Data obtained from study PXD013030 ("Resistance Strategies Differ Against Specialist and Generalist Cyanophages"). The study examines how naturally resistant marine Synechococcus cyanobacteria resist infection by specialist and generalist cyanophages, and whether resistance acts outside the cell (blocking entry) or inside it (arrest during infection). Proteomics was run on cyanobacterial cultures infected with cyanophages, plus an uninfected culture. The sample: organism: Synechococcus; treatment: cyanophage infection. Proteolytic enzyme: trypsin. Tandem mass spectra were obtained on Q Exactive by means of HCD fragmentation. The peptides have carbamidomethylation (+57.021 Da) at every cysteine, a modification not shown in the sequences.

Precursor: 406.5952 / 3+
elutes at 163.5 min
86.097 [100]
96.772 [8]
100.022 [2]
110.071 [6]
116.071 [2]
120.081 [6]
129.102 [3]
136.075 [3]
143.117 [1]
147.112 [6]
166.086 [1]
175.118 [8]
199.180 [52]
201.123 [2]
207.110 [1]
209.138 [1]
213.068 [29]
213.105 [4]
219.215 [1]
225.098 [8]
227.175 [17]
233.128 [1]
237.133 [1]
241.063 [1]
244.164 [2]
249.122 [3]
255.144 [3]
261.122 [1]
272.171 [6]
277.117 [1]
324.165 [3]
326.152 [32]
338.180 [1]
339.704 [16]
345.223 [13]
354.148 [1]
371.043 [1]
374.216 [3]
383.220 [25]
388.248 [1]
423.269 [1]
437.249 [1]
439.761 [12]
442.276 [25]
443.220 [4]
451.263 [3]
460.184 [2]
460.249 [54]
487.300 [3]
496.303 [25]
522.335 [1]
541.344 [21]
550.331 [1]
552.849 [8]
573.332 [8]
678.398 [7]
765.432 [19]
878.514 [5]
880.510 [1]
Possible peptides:
1) LILLYEGKIR, probability 80%
Observed mass: 1216.764 Da
Peak annotations:
86.097 [100] (immonium L/I)
96.772 [8] (unassigned)
100.022 [2] (unassigned)
110.071 [6] (unassigned)
116.071 [2] (unassigned)
120.081 [6] (unassigned)
129.102 [3] (unassigned)
136.075 [3] (immonium Y)
143.117 [1] (unassigned)
147.112 [6] (unassigned)
166.086 [1] (unassigned)
175.118 [8] (y1+)
199.180 [52] (a2+)
201.123 [2] (unassigned)
207.110 [1] (unassigned)
209.138 [1] (unassigned)
213.068 [29] (unassigned)
213.105 [4] (unassigned)
219.215 [1] (unassigned)
225.098 [8] (unassigned)
227.175 [17] (b2+)
233.128 [1] (unassigned)
237.133 [1] (unassigned)
241.063 [1] (unassigned)
244.164 [2] (unassigned)
249.122 [3] (unassigned)
255.144 [3] (unassigned)
261.122 [1] (unassigned)
272.171 [6] (unassigned)
277.117 [1] (unassigned)
324.165 [3] (unassigned)
326.152 [32] (unassigned)
338.180 [1] (unassigned)
339.704 [16] (unassigned)
345.223 [13] (unassigned)
354.148 [1] (unassigned)
371.043 [1] (unassigned)
374.216 [3] (y6-H2O++)
383.220 [25] (y6++)
388.248 [1] (unassigned)
423.269 [1] (unassigned)
437.249 [1] (unassigned)
439.761 [12] (y7++)
442.276 [25] (unassigned)
443.220 [4] (unassigned)
451.263 [3] (unassigned)
460.184 [2] (unassigned)
460.249 [54] (unassigned)
487.300 [3] (y8-H2O++)
496.303 [25] (y8++)
522.335 [1] (b9++)
541.344 [21] (unassigned)
550.331 [1] (unassigned)
552.849 [8] (y9++)
573.332 [8] (unassigned)
678.398 [7] (unassigned)
765.432 [19] (y6+)
878.514 [5] (y7+)
880.510 [1] (unassigned)